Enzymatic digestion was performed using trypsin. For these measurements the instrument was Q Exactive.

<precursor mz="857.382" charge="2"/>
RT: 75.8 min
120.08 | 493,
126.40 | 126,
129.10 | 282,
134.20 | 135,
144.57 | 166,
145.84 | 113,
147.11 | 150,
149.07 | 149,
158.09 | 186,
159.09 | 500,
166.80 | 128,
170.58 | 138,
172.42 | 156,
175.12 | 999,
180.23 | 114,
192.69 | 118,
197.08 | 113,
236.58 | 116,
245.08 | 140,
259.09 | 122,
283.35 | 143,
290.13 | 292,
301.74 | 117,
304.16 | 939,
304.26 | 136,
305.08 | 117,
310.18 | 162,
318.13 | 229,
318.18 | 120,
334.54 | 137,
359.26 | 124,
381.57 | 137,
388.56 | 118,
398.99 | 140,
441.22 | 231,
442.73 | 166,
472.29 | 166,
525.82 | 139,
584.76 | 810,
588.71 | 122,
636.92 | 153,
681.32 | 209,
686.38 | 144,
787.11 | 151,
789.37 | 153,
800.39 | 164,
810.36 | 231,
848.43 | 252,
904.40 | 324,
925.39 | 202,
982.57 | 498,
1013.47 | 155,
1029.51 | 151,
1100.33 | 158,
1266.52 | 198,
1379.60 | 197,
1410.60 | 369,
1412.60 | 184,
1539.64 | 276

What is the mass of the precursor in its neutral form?
Multiplying (m/z − 1.00728) by 2 gives a neutral mass of 1712.749 Da.

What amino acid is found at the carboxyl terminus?
Arginine [R].

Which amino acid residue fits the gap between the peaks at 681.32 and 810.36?
A residue mass of 129.04, that of glutamate (E), matches the observed gap of 129.04.

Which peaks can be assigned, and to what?
y1 +R 175.12
y2 +E 304.16
y5 +FTE 681.32
y6 +E 810.36
y7 +D 925.39
y9^2 +SR 584.76
b2 +WM 318.13
b6 789.37
b7 +D 904.40
b11 1410.60
b12 +E 1539.64
y1-NH3 158.09
y10-NH3 1266.52
y11-NH3 1379.60
a2 290.13
DE internal 245.08
EE internal 259.09
imm F 120.08
imm W 159.09

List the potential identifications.
- WMIDSRDEFTEER [99%]